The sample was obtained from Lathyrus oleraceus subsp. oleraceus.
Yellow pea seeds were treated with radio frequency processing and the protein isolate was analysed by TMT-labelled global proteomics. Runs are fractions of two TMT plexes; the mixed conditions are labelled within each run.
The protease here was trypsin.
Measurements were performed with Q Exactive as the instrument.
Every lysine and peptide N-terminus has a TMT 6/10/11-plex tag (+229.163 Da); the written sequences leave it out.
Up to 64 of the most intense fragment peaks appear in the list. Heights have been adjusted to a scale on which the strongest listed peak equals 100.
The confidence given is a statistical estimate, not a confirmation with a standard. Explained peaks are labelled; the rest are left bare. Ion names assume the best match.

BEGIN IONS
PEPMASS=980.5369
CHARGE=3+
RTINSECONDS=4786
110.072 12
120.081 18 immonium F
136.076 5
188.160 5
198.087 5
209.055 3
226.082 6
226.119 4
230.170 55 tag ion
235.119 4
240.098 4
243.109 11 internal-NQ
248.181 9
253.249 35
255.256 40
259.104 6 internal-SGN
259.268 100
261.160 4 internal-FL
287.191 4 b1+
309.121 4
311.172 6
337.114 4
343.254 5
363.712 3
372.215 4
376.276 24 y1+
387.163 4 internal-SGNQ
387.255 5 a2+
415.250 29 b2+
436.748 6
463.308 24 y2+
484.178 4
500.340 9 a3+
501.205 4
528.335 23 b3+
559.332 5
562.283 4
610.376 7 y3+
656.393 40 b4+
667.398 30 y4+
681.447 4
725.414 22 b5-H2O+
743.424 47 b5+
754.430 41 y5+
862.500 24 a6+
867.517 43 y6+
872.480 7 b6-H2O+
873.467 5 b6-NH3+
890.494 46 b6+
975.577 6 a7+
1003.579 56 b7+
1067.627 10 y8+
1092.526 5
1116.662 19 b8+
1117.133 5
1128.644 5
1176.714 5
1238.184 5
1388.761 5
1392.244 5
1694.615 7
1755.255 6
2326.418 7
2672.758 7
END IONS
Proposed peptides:
#1 GQIQSFLLSGNQNQQSILSGFSK (prob. 50%)
#2 GQLQSFLLSGNQNQQSILSGFSK (prob. 50%)
Measured neutral mass: 2938.589 Da